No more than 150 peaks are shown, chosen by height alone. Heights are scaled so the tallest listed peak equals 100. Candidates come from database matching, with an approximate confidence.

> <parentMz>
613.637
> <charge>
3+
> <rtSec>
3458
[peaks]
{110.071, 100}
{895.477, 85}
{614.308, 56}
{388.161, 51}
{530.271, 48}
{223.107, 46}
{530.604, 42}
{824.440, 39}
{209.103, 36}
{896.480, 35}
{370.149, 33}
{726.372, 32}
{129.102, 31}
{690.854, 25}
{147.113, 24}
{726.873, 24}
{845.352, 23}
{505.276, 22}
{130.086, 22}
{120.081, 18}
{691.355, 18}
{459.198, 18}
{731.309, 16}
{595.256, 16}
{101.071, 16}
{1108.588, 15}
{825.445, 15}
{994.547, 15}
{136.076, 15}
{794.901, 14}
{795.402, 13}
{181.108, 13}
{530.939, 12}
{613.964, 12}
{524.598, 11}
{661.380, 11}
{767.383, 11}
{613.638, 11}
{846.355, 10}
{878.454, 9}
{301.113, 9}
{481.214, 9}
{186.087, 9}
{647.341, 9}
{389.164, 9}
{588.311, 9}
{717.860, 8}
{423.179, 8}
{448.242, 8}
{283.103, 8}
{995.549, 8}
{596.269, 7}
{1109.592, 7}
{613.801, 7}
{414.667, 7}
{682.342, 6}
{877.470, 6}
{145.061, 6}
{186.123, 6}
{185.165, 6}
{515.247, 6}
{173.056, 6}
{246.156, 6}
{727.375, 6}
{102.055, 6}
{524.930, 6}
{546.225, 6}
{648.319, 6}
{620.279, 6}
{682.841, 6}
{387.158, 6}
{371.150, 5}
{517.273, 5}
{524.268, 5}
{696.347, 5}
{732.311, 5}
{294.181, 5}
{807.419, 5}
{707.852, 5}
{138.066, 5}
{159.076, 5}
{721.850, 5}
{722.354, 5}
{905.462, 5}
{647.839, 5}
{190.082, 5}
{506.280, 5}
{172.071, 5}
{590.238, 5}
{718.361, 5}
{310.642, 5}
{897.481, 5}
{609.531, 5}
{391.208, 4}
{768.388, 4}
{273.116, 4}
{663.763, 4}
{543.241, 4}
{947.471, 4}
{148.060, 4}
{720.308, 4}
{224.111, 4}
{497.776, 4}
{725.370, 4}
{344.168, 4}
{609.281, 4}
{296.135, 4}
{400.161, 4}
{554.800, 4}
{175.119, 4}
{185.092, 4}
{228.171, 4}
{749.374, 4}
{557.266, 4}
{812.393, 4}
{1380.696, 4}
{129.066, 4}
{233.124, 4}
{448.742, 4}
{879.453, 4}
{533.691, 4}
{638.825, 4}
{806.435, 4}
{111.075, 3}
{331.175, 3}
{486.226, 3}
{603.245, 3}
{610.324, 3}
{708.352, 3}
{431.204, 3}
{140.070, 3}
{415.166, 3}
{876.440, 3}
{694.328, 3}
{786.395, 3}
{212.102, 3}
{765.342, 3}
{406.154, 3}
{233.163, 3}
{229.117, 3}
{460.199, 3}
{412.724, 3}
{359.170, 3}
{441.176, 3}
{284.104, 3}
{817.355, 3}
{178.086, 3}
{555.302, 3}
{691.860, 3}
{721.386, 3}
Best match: SYHASGQNVAYRPGGFK - 0.99
Modified residues: none; Formula: C82H119N25O24; Calculated mass: 1837.8860 Da; Matched intensity: 75%; Backbone bonds with an ion: 14 of 16; From protein: Claudin-18 (Cldn18, P56857); Species: Mus musculus; Order taken from the database: P13-G15
Ions assigned: Q immonium (101.07), H immonium (110.07), H immonium isotope (111.08), F immonium (120.08), y(1)-H2O (129.10), y(1)-NH3 (130.09), Y immonium (136.08), int SG (145.06), y(1) (147.11), int AS (159.08), int HA-CO (181.11), int GQ (186.09), int HA (209.10), int PGG (212.10), a(2) (223.11), a(2) isotope (224.11), int SGQ (273.12), y(2) (294.18), int HAS (296.14), int PGGF (359.17), b(3)-H2O (370.15), b(3)-H2O isotope (371.15), int SGQN (387.16), b(3) (388.16), b(3) isotope (389.16), int AYR (391.21), y(7)++ (412.72), b(8)-NH3++ (414.67), b(8)-NH3++ isotope (415.17), b(8)++ (423.18), a(4) (431.20), y(8)++ (448.24), y(8)++ isotope (448.74), b(4) (459.20), b(4) isotope (460.20), y(9)++ (497.78), y(5) (505.28), y(5) isotope (506.28), y(15)+++ (530.27), y(15)+++ isotope (530.60), y(15)+++ 2nd isotope (530.94), b(5) (546.23), y(10)++ (554.80), y(10)++ isotope (555.30), b(6) (603.25), p+++ (613.64), y(12)-NH3++ (638.83), y(12)++ (647.34), y(12)++ isotope (647.84), y(6) (661.38), y(13)-NH3++ (682.34), y(13)-NH3++ isotope (682.84), y(13)++ (690.85), y(13)++ isotope (691.36), y(13)++ 2nd isotope (691.86), y(14)-NH3++ (717.86), y(14)-NH3++ isotope (718.36), y(14)++ (726.37), y(14)++ isotope (726.87), y(14)++ 2nd isotope (727.38), b(7) (731.31), b(7) isotope (732.31), y(15)-NH3++ (786.40), y(15)++ (794.90), y(15)++ isotope (795.40), y(7)-NH3 (807.42), a(8) (817.36), y(7) (824.44), y(7) isotope (825.45), b(8) (845.35), b(8) isotope (846.36), y(16)++ (876.44), y(8)-NH3 (878.45), y(8)-NH3 isotope (879.45), y(8) (895.48), y(8) isotope (896.48), y(8) 2nd isotope (897.48), y(9) (994.55), y(9) isotope (995.55), y(10) (1108.59), y(10) isotope (1109.59), y(13) (1380.70)

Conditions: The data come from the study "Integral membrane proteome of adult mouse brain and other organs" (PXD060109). The origin of the sample is Mus musculus. The sample: genotype: wild type; material: lung; extract: integral membrane fraction (carbonate-extracted); time: adult. Proteolytic enzyme: trypsin.